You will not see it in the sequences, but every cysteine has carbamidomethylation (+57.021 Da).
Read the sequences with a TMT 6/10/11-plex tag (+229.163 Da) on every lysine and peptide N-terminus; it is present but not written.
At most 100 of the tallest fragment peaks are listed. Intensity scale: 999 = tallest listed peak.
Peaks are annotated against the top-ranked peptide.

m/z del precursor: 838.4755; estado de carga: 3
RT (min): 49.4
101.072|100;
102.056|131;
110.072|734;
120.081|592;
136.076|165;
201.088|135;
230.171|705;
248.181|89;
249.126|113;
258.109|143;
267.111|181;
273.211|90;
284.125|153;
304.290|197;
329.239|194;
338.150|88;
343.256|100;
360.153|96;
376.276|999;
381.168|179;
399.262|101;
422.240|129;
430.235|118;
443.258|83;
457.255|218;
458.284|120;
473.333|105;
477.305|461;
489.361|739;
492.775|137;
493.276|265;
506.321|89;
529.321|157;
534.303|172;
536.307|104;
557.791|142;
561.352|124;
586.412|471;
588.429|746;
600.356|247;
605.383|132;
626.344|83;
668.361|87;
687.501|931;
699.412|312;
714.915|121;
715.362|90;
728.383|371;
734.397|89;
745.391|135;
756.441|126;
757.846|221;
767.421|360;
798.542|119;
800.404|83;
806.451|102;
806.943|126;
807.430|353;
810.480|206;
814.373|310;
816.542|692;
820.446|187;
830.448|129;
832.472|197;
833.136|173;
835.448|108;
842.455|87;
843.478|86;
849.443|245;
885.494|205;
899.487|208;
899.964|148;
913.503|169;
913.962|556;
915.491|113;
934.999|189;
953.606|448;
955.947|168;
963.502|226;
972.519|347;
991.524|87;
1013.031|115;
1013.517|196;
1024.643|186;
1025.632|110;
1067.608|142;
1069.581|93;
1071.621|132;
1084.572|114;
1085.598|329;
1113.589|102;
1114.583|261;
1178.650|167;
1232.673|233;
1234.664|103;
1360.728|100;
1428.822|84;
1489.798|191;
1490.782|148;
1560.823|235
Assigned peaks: y1 +K 376.276 | y2 +L 489.361 | y3 +V 588.429 | y4 +V 687.501 | y5 +E 816.542 | y6 +H 953.606 | y6++ 477.305 | y7 +A 1024.643 | y10 +FQE 1428.822 | y10++ 714.915 | b1 +V 329.239 | b2 +E 458.284 | b3 +A 529.321 | b4 +A 600.356 | b5 +V 699.412 | b6 +G 756.441 | b7 +E 885.494 | b8 +S 972.519 | b9 +L 1085.598 | b10 +F 1232.673 | b11 +Q 1360.728 | b12 +E 1489.798 | b13 +A 1560.823 | b14++ +H 849.443 | b15++ +E 913.962 | b16++ +V 963.502 | b17++ +V 1013.031 | b18++ +L 1069.581 | y5-H2O 798.542 | y12-NH3++ 806.451 | y14-NH3++ 899.487 | y18-NH3++ 1084.572 | b9-H2O 1067.608 | p-H2O+++ 832.472 | internal-EA 201.088 | internal-QE 258.109 | internal-HE 267.111 | internal-EAH 338.150 | imm(Q) 101.072 | imm(E) 102.056 | imm(H) 110.072 | imm(F) 120.081 | intact tag 230.171
Putative peptide: VEAAVGESLFQEAHEVVLK (0.99)
Modified residues: only the fixed ones | Calculated mass: 2512.3943 Da | Precursor mass error: +4.1 ppm | Bond coverage: 18 of 18 | Species: Rattus norvegicus | Neutral mass: 2512.405 Da

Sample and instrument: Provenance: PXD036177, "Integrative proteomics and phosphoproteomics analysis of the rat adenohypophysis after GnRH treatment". Taxonomy: Rattus norvegicus. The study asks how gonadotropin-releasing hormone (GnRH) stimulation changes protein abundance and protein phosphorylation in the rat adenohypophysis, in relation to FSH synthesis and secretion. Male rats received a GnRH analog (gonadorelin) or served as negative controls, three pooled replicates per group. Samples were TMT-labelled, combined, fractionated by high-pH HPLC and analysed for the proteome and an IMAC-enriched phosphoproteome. Conditions of this sample: material: adenohypophysis; multiplexed conditions: negative control and GnRH (gonadorelin) treated. Peptides were generated by digestion with trypsin. Fragment spectra were generated by HCD and measured on Q Exactive HF.